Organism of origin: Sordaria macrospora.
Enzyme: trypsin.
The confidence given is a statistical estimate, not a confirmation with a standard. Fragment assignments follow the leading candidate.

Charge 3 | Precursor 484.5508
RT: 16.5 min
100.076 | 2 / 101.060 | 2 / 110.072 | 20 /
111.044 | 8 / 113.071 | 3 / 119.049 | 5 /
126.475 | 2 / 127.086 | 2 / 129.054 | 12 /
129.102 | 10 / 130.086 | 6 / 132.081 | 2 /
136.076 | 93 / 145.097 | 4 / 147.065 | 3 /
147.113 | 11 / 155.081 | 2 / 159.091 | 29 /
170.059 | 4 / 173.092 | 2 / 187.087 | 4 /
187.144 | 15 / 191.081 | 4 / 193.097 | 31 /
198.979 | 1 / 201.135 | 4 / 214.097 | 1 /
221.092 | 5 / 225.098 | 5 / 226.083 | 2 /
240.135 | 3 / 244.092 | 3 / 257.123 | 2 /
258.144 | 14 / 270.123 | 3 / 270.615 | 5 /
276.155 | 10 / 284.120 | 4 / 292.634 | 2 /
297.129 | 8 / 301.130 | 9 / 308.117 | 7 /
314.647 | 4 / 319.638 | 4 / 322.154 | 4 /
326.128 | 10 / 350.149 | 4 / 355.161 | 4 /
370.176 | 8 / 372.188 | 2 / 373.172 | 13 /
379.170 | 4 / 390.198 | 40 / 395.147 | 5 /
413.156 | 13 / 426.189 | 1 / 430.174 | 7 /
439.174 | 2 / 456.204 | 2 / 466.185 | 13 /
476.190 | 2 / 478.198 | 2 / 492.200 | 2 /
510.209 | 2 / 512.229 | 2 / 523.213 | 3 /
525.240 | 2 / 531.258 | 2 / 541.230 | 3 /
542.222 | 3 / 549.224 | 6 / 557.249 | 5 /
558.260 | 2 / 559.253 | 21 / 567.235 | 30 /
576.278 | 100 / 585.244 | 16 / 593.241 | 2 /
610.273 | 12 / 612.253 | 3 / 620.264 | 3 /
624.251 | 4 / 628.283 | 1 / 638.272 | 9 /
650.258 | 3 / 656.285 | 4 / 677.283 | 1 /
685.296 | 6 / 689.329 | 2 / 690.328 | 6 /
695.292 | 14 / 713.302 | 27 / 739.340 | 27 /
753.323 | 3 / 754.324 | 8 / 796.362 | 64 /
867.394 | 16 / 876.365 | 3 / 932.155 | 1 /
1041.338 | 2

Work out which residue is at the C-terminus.
Lysine, symbol K.

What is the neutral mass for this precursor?
The m/z less the proton mass (1.00728), all multiplied by 3, is 1450.631 Da.

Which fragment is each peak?
| m/z | ion |
|---|---|
| 147.113 | y1 |
| 276.155 | y2 |
| 390.198 | y3 |
| 576.278 | y4 |
| 739.340 | y5 |
| 370.176 | y5 2+ |
| 796.362 | y6 |
| 867.394 | y7 |
| 326.128 | b3 |
| 413.156 | b4 |
| 585.244 | b6 |
| 656.285 | b7 |
| 713.302 | b8 |
| 876.365 | b9 |
| 129.102 | y1-H2O |
| 130.086 | y1-NH3 |
| 258.144 | y2-H2O |
| 372.188 | y3-H2O |
| 373.172 | y3-NH3 |
| 187.087 | y3-NH3 2+ |
| 559.253 | y4-NH3 |
| 308.117 | b3-H2O |
| 395.147 | b4-H2O |
| 466.185 | b5-H2O |
| 567.235 | b6-H2O |
| 284.120 | b6-H2O 2+ |
| 638.272 | b7-H2O |
| 319.638 | b7-H2O 2+ |
| 695.292 | b8-H2O |
| 557.249 | a6 |
| 628.283 | a7 |
| 145.097 | AT-CO internal |
| 155.081 | AT-H2O internal |
| 173.092 | AT internal |
| 193.097 | GY-CO internal |
| 221.092 | GY internal |
| 225.098 | HS internal |
| 226.083 | NE-H2O internal |
| 244.092 | NE internal |
| 301.130 | WN internal |
| 322.154 | YW-CO internal |
| 350.149 | YW internal |
| 430.174 | WNE internal |
| 110.072 | immonium H |
| 136.076 | immonium Y |
| 159.091 | immonium W |

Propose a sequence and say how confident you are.
GMHSATAGYWNEK, firm, 99%

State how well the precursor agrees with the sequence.
theoretical_mz=484.5506; error=+0.4 ppm.

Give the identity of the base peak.
m/z 576.278, ion y4, the last 4 residues (WNEK), charge 1+.

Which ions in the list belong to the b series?
b3, b4, b6, b7, b8 and b9.